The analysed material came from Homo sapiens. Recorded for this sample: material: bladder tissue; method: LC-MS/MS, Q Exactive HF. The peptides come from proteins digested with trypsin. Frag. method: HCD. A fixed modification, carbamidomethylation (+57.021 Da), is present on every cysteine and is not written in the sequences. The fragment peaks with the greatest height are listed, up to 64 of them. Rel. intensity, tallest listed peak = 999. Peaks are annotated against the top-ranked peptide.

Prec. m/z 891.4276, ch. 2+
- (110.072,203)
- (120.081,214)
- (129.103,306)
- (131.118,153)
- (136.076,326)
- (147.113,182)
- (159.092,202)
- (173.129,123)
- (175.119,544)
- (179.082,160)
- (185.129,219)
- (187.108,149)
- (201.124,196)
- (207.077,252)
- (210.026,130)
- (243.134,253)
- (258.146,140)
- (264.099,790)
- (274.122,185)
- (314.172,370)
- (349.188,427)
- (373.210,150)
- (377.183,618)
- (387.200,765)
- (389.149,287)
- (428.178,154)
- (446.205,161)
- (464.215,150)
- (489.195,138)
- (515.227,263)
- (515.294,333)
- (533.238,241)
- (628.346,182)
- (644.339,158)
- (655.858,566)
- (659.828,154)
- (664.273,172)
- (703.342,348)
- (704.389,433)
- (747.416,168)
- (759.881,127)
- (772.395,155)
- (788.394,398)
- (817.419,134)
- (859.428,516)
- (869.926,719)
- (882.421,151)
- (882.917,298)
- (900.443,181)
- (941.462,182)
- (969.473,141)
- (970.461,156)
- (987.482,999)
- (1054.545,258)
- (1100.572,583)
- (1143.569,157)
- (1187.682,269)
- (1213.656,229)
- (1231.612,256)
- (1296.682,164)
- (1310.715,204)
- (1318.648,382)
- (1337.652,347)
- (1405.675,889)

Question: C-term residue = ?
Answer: R, arginine.

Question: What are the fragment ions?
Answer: 987.482 (y8) | 1405.675 (y12) | 264.099 (b2) | 387.200 (y3) | 377.183 (b3) | 1100.572 (y9) | 175.119 (y1) | 859.428 (y7) | 349.188 (a3) | 788.394 (y14++) | 1318.648 (y11) | 703.342 (y12++) | 515.294 (y4) | 136.076 (immonium Y) | 882.917 (precursor-NH3++) | 1231.612 (y10) | 207.077 (b1) | 533.238 (b5-H2O) | 201.124 (IS internal) | 664.273 (b6-H2O) | 446.205 (b4-H2O) | 179.082 (a1) | 644.339 (y5) | 970.461 (y8-NH3) | 772.395 (y6) | 659.828 (y11++) | 882.421 (precursor-H2O++) | 464.215 (b4) | 969.473 (y8-H2O) | 258.146 (EK internal) | 759.881 (y13++) | 173.129 (IS-CO internal)

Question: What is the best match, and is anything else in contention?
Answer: (+43.01)-YGISSMIQSQEKPDR, confident, 99%

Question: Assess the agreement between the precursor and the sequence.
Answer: The m/z should be 891.4280 in theory, so the error is -0.4 ppm.

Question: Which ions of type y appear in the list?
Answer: y1, y3, y4, y5, y6, y7, y8, y9, y10, y11, y12, y13 and y14.

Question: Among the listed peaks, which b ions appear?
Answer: b1, b2, b3 and b4.

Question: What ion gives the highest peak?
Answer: At m/z 987.482 the ion is y8, which denotes the last 8 residues (QSQEKPDR), charge 1+.